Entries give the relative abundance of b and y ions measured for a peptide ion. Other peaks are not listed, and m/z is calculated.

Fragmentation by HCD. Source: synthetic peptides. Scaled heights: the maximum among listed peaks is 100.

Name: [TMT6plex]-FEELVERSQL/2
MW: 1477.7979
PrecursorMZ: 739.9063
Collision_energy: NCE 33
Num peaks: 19
132.102 5 y1+
260.160 15 y2+
347.193 12 y3+
377.239 78 b1+
487.269 5 y8++
503.294 70 y4+
506.281 74 b2+
566.814 100 b7++
610.330 37 b8++
632.336 20 y5+
635.324 91 b3+
674.359 79 b9++
748.408 99 b4+
844.489 42 y7+
847.476 78 b5+
973.531 36 y8+
976.519 50 b6+
1102.574 41 y9+
1219.652 3 b8+

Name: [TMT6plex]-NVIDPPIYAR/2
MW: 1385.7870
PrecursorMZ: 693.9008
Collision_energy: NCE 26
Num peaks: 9
175.119 3 y1+
344.213 4 b1+
443.282 5 b2+
556.366 3 b3+
671.393 98 b4+
716.409 100 y6+
831.436 1 y7+
944.520 1 y8+
978.582 1 b7+

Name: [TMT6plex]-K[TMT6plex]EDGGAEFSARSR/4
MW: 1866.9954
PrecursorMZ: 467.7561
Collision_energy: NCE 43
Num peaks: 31
175.119 41 y1+
209.630 1 y3++
245.148 7 y4++
262.151 26 y2+
288.664 9 y5++
294.218 9 b1++
358.739 12 b2++
362.198 76 y6++
416.252 76 b3++
418.252 4 y3+
426.720 7 y7++
444.763 16 b4++
462.238 7 y8++
473.274 100 b5++
489.289 6 y4+
490.749 6 y9++
508.792 68 b6++
519.260 84 y10++
536.291 2 b11+++
565.302 15 b12+++
573.314 72 b7++
576.321 15 y5+
576.773 13 y11++
641.295 7 y12++
646.848 7 b8++
690.364 5 b9++
723.390 9 y6+
725.883 2 b10++
852.432 4 y7+
1016.578 2 b6+
1037.512 4 y10+

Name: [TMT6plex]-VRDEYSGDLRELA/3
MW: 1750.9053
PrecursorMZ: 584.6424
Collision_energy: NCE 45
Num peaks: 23
203.139 3 y2+
243.174 10 b2++
300.687 34 b3++
301.187 9 y5++
329.239 12 b1+
365.208 21 b4++
446.740 4 b5++
485.340 4 b2+
488.283 4 y4+
490.256 5 b6++
518.767 9 b7++
576.280 100 b8++
576.780 55 y10++
600.367 4 b3+
601.367 66 y5+
632.822 7 b9++
716.394 3 y6+
729.409 1 b4+
773.415 8 y7+
860.447 12 y8+
1023.511 4 y9+
1151.553 6 b8+
1152.553 6 y10+

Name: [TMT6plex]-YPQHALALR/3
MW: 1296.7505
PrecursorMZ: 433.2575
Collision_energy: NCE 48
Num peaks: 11
175.119 37 y1+
272.184 4 y5++
288.203 4 y2+
359.240 6 y3+
378.206 1 b4++
393.234 100 b1+
472.324 8 y4+
490.286 8 b2+
543.361 11 y5+
618.345 13 b3+
680.420 1 y6+

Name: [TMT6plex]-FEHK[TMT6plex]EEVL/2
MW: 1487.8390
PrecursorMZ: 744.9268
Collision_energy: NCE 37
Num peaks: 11
231.170 4 y2+
377.239 21 b1+
500.803 19 b4++
506.281 33 b2+
565.324 31 b5++
629.845 100 b6++
643.340 19 b3+
679.379 33 b7++
846.513 19 y5+
983.572 19 y6+
1112.615 8 y7+

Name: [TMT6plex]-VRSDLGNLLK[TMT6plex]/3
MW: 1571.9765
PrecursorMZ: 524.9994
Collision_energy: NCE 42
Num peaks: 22
243.174 9 b2++
286.690 5 b3++
329.239 6 b1+
344.203 100 b4++
376.276 83 y1+
400.745 4 b5++
429.256 9 b6++
485.340 2 b2+
486.277 42 b7++
489.360 54 y2+
542.819 11 b8++
599.361 4 b9++
602.444 10 y3+
687.399 7 b4+
716.487 3 y4+
773.508 5 y5+
857.504 3 b6+
886.592 4 y6+
971.547 12 b7+
1084.631 3 b8+
1088.651 1 y8+
1197.715 2 b9+

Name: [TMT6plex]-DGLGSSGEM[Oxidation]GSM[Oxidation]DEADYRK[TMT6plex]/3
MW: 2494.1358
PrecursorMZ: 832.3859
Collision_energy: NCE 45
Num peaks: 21
266.692 3 y2++
345.197 49 b1+
348.224 100 y3++
376.276 43 y1+
402.219 31 b2+
405.737 3 y4++
441.256 8 y5++
505.777 23 y6++
532.377 2 y2+
563.291 4 y7++
572.324 25 b4+
659.356 17 b5+
695.440 33 y3+
746.388 14 b6+
803.410 21 b7+
810.467 3 y4+
881.504 3 y5+
932.452 24 b8+
1010.547 8 y6+
1079.488 1 b9+
1125.574 3 y7+

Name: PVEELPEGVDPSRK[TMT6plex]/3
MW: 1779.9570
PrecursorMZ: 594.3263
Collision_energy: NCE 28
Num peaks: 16
197.128 16 b2+
326.171 9 b3+
358.734 32 y4++
376.276 6 y1+
416.248 1 y5++
455.214 15 b4+
494.293 5 y7++
558.814 2 y8++
568.298 9 b5+
607.341 100 y9++
663.883 19 y10++
716.462 4 y4+
728.404 18 y11++
792.925 63 y12++
842.459 13 y13++
1065.510 1 b10+